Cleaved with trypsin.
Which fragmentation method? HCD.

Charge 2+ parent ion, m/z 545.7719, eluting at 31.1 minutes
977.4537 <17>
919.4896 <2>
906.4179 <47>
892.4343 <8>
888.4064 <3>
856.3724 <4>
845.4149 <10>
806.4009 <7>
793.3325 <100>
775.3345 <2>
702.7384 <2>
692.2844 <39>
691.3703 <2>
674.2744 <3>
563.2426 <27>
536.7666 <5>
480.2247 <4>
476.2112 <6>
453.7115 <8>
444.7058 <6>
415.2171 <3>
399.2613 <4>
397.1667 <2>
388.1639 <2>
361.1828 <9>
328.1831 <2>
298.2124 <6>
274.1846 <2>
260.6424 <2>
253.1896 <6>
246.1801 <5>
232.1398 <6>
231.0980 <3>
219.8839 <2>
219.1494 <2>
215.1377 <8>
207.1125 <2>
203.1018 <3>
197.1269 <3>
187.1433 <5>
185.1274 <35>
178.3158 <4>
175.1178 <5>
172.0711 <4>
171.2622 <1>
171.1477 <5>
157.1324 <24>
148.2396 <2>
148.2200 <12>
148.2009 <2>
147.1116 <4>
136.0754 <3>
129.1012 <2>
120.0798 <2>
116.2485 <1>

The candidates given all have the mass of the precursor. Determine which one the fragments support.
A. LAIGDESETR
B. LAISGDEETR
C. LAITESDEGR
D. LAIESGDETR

It's C: LAITESDEGR.

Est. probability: 0.99
Fragment ions: 157.1324 a2; 175.1178 y1; 185.1274 b2; 187.1433 internal IT-CO; 197.1269 internal IT-H2O; 203.1018 internal TE-CO; 215.1377 internal IT; 231.0980 internal TE; 232.1398 y2; 298.2124 b3; 361.1828 y3; 388.1639 y7-H2O²⁺; 397.1667 y7²⁺; 399.2613 b4; 415.2171 internal AITE; 444.7058 y8-H2O²⁺; 453.7115 y8²⁺; 476.2112 y4; 480.2247 y9-H2O²⁺; 536.7666 parent-H2O²⁺; 563.2426 y5; 674.2744 y6-H2O; 692.2844 y6; 793.3325 y7; 888.4064 y8-H2O; 906.4179 y8; 977.4537 y9